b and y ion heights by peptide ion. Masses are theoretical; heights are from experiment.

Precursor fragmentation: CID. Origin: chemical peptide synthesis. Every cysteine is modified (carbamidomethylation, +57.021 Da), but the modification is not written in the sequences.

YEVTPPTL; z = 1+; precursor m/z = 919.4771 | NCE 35
• 293.113: 2 [b2]
• 330.202: 45 [y3]
• 392.182: 1 [b3]
• 427.255: 1000 [y4]
• 493.229: 6 [b4]
• 528.303: 147 [y5]
• 590.282: 19 [b5]
• 627.371: 20 [y6]
• 687.335: 7 [b6]
• 756.414: 2 [y7]
• 788.383: 91 [b7]

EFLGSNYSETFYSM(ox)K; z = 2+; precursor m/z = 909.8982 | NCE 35
• 277.118: 46 [b2]
• 294.148: 29 [y2]
• 381.180: 296 [y3]
• 390.202: 45 [b3]
• 447.224: 16 [b4]
• 461.205: 3 [y7²⁺]
• 504.721: 3 [y8²⁺]
• 534.256: 27 [b5]
• 544.244: 409 [y4]
• 586.252: 12 [y9²⁺]
• 643.274: 9 [y10²⁺]
• 648.299: 39 [b6]
• 686.790: 22 [y11²⁺]
• 691.312: 317 [y5]
• 715.301: 151 [y12²⁺]
• 771.843: 1000 [y13²⁺]
• 792.360: 544 [y6]
• 811.362: 118 [b7]
• 845.377: 50 [y14²⁺]
• 898.394: 29 [b8]
• 921.402: 228 [y7]
• 1008.434: 871 [y8]
• 1027.437: 76 [b9]
• 1128.484: 62 [b10]
• 1171.498: 421 [y9]
• 1275.553: 79 [b11]
• 1285.541: 300 [y10]
• 1372.573: 187 [y11]
• 1429.594: 432 [y12]
• 1438.616: 95 [b12]
• 1525.648: 22 [b13]
• 1542.678: 54 [y13]
• 1672.684: 22 [b14]

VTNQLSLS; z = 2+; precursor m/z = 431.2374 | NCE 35
• 201.123: 302 [b2]
• 219.134: 183 [y2]
• 306.166: 594 [y3]
• 315.166: 16 [b3]
• 419.250: 249 [y4]
• 443.225: 150 [b4]
• 547.309: 21 [y5]
• 556.309: 1000 [b5]
• 643.341: 279 [b6]
• 661.352: 62 [y6]
• 756.425: 778 [b7]
• 762.399: 9 [y7]

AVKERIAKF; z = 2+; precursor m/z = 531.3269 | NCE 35
• 166.086: 8 [y1]
• 171.113: 15 [b2]
• 239.655: 1 [y4²⁺]
• 292.679: 1 [b5²⁺]
• 294.181: 54 [y2]
• 299.208: 9 [b3]
• 317.705: 1 [y5²⁺]
• 349.221: 4 [b6²⁺]
• 365.218: 26 [y3]
• 382.227: 4 [y6²⁺]
• 384.740: 15 [b7²⁺]
• 428.250: 50 [b4]
• 446.274: 383 [y7²⁺]
• 448.787: 1000 [b8²⁺]
• 478.302: 23 [y4]
• 495.808: 61 [y8²⁺]
• 584.352: 28 [b5]
• 634.404: 66 [y5]
• 697.436: 63 [b6]
• 763.446: 125 [y6]
• 768.473: 212 [b7]
• 891.541: 102 [y7]
• 896.568: 21 [b8]
• 990.609: 2 [y8]

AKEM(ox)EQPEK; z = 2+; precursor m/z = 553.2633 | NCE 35
• 200.139: 124 [b2]
• 251.137: 89 [y4²⁺]
• 329.182: 31 [b3]
• 367.163: 49 [b6²⁺]
• 373.208: 377 [y3]
• 501.267: 458 [y4]
• 517.745: 1000 [y8²⁺]
• 605.260: 394 [b5]
• 630.309: 124 [y5]
• 733.319: 141 [b6]
• 777.345: 469 [y6]
• 830.371: 41 [b7]
• 906.387: 606 [y7]
• 959.414: 316 [b8]

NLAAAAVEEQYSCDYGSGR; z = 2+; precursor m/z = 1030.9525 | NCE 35
• 319.172: 33 [y3]
• 370.208: 33 [b4]
• 376.194: 237 [y4]
• 441.246: 48 [b5]
• 512.283: 99 [b6]
• 539.257: 214 [y5]
• 596.738: 12 [y10²⁺]
• 611.351: 228 [b7]
• 654.284: 272 [y6]
• 661.259: 18 [y11²⁺]
• 725.781: 26 [y12²⁺]
• 740.394: 204 [b8]
• 775.315: 35 [y13²⁺]
• 810.833: 42 [y14²⁺]
• 814.315: 440 [y7]
• 846.352: 13 [y15²⁺]
• 869.436: 196 [b9]
• 901.347: 1000 [y8]
• 917.389: 113 [y17²⁺]
• 973.931: 71 [y18²⁺]
• 997.495: 422 [b10]
• 1064.410: 658 [y9]
• 1160.558: 625 [b11]
• 1192.469: 328 [y10]
• 1247.590: 266 [b12]
• 1321.511: 414 [y11]
• 1407.621: 79 [b13]
• 1450.554: 663 [y12]
• 1522.648: 156 [b14]
• 1549.622: 282 [y13]
• 1620.659: 189 [y14]
• 1685.711: 354 [b15]
• 1742.733: 93 [b16]
• 1762.734: 61 [y16]
• 1829.765: 71 [b17]
• 1886.786: 39 [b18]

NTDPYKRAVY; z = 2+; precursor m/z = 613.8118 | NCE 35
• 182.081: 89 [y1]
• 216.098: 743 [b2]
• 281.150: 69 [y2]
• 331.125: 343 [b3]
• 352.187: 22 [y3]
• 360.172: 16 [b6²⁺]
• 400.227: 36 [y6²⁺]
• 428.178: 40 [b4]
• 438.222: 99 [b7²⁺]
• 473.741: 93 [b8²⁺]
• 506.267: 287 [y8²⁺]
• 508.288: 443 [y4]
• 591.241: 162 [b5]
• 636.383: 223 [y5]
• 719.336: 13 [b6]
• 799.446: 151 [y6]
• 875.437: 32 [b7]
• 896.499: 1000 [y7]
• 946.474: 15 [b8]
• 1011.526: 105 [y8]
• 1045.542: 12 [b9]
• 1112.573: 2 [y9]

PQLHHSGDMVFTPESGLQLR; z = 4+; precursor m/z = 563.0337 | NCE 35
• 175.119: 11 [y1]
• 205.112: 1 [b5³⁺]
• 208.634: 5 [y3²⁺]
• 226.119: 6 [b2]
• 234.122: 9 [b6³⁺]
• 238.634: 1 [b4²⁺]
• 253.130: 1 [b7³⁺]
• 265.176: 16 [y4²⁺]
• 288.203: 50 [y2]
• 291.472: 1 [b8³⁺]
• 293.687: 6 [y5²⁺]
• 307.164: 7 [b5²⁺]
• 335.152: 7 [b9³⁺]
• 337.203: 89 [y6²⁺]
• 339.203: 4 [b3]
• 350.680: 7 [b6²⁺]
• 368.175: 1 [b10³⁺]
• 379.191: 9 [b7²⁺]
• 416.262: 102 [y3]
• 417.198: 49 [b11³⁺]
• 436.704: 22 [b8²⁺]
• 450.251: 568 [y8²⁺]
• 450.880: 518 [b12³⁺]
• 476.262: 16 [b4]
• 483.231: 24 [b13³⁺]
• 500.775: 78 [y9²⁺]
• 502.224: 54 [b9²⁺]
• 526.245: 155 [b14³⁺]
• 529.346: 87 [y4]
• 551.759: 114 [b10²⁺]
• 555.256: 70 [b15³⁺]
• 574.263: 24 [b16³⁺]
• 574.309: 24 [y10²⁺]
• 586.367: 152 [y5]
• 613.320: 17 [b5]
• 623.843: 5 [y11²⁺]
• 625.293: 284 [b11²⁺]
• 654.644: 68 [b18³⁺]
• 673.399: 179 [y6]
• 675.817: 1000 [b12²⁺]
• 689.363: 7 [y12²⁺]
• 700.353: 14 [b6]
• 724.343: 8 [b13²⁺]
• 757.374: 16 [b7]
• 775.388: 43 [y14²⁺]
• 788.864: 160 [b14²⁺]
• 802.442: 40 [y7]
• 818.904: 74 [y15²⁺]
• 832.380: 24 [b15²⁺]
• 860.891: 96 [b16²⁺]
• 872.401: 6 [b8]
• 887.433: 5 [y16²⁺]
• 899.495: 110 [y8]
• 917.433: 9 [b17²⁺]
• 955.963: 1 [y17²⁺]
• 981.462: 9 [b18²⁺]
• 1000.542: 2 [y9]
• 1003.441: 1 [b9]
• 1012.505: 2 [y18²⁺]
• 1076.534: 1 [y19²⁺]
• 1102.510: 2 [b10]
• 1147.611: 1 [y10]
• 1350.626: 1 [b12]

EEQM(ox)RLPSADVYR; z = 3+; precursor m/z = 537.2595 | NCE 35
• 175.119: 15 [y1]
• 219.129: 2 [y3²⁺]
• 259.092: 19 [b2]
• 276.642: 9 [y4²⁺]
• 312.161: 13 [y5²⁺]
• 338.182: 66 [y2]
• 345.647: 14 [b5²⁺]
• 387.151: 14 [b3]
• 402.189: 176 [b6²⁺]
• 404.203: 557 [y7²⁺]
• 437.251: 91 [y3]
• 450.716: 21 [b7²⁺]
• 460.745: 19 [y8²⁺]
• 494.232: 32 [b8²⁺]
• 529.750: 61 [b9²⁺]
• 538.796: 16 [y9²⁺]
• 552.278: 153 [y4]
• 587.264: 11 [b10²⁺]
• 612.314: 164 [y10²⁺]
• 623.315: 182 [y5]
• 676.343: 142 [y11²⁺]
• 690.288: 11 [b5]
• 710.347: 177 [y6]
• 718.330: 4 [b12²⁺]
• 740.864: 8 [y12²⁺]
• 803.372: 49 [b6]
• 807.400: 1000 [y7]
• 900.424: 3 [b7]
• 920.484: 12 [y8]
• 1058.494: 1 [b9]

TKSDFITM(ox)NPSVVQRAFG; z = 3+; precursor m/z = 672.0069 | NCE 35
• 223.108: 50 [y2]
• 230.150: 21 [b2]
• 289.656: 5 [y5²⁺]
• 290.142: 3 [b5²⁺]
• 294.145: 10 [y3]
• 317.182: 3 [b3]
• 339.190: 40 [y6²⁺]
• 388.724: 21 [y7²⁺]
• 397.208: 4 [b7²⁺]
• 432.209: 16 [b4]
• 432.240: 16 [y8²⁺]
• 450.246: 104 [y4]
• 470.726: 18 [b8²⁺]
• 480.767: 161 [y9²⁺]
• 527.747: 74 [b9²⁺]
• 537.788: 32 [y10²⁺]
• 576.274: 29 [b10²⁺]
• 578.305: 283 [y5]
• 579.277: 102 [b5]
• 611.306: 140 [y11²⁺]
• 619.790: 221 [b11²⁺]
• 661.830: 79 [y12²⁺]
• 677.373: 239 [y6]
• 692.361: 169 [b6]
• 718.858: 128 [b13²⁺]
• 776.441: 232 [y7]
• 782.887: 60 [b14²⁺]
• 791.906: 37 [y14²⁺]
• 793.409: 53 [b7]
• 849.419: 12 [y15²⁺]
• 860.938: 109 [b15²⁺]
• 863.473: 84 [y8]
• 892.935: 27 [y16²⁺]
• 896.457: 1000 [b16²⁺]
• 940.444: 37 [b8]
• 960.526: 80 [y9]
• 969.991: 9 [b17²⁺]
• 1054.487: 100 [b9]
• 1074.569: 25 [y10]
• 1151.540: 3 [b10]
• 1221.604: 7 [y11]
• 1238.572: 10 [b11]
• 1322.652: 3 [y12]
• 1337.641: 10 [b12]
• 1436.709: 1 [b13]

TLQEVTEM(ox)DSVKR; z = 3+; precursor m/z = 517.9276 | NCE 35
• 152.111: 1 [y2²⁺]
• 175.119: 5 [y1]
• 215.139: 113 [b2]
• 245.161: 4 [y4²⁺]
• 303.214: 4 [y2]
• 343.198: 23 [b3]
• 376.192: 15 [y6²⁺]
• 402.282: 2 [y3]
• 440.713: 190 [y7²⁺]
• 472.240: 22 [b4]
• 489.314: 7 [y4]
• 491.237: 143 [y8²⁺]
• 540.771: 110 [y9²⁺]
• 571.309: 16 [b5]
• 605.293: 225 [y10²⁺]
• 669.322: 1000 [y11²⁺]
• 672.356: 6 [b6]
• 689.332: 1 [b12²⁺]
• 725.864: 24 [y12²⁺]
• 751.377: 2 [y6]
• 801.399: 2 [b7]
• 880.419: 1 [y7]
• 981.467: 1 [y8]
• 1063.461: 1 [b9]
• 1080.535: 2 [y9]
• 1150.493: 1 [b10]
• 1249.562: 1 [b11]

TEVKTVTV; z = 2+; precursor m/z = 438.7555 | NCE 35
• 219.134: 114 [y2]
• 231.098: 508 [b2]
• 280.158: 1 [b5²⁺]
• 318.202: 7 [y3]
• 323.710: 7 [y6²⁺]
• 329.692: 4 [b6²⁺]
• 330.166: 90 [b3]
• 380.216: 105 [b7²⁺]
• 388.232: 3 [y7²⁺]
• 419.250: 12 [y4]
• 458.261: 8 [b4]
• 547.345: 176 [y5]
• 559.309: 11 [b5]
• 646.413: 1000 [y6]
• 658.377: 137 [b6]
• 759.425: 250 [b7]
• 775.456: 18 [y7]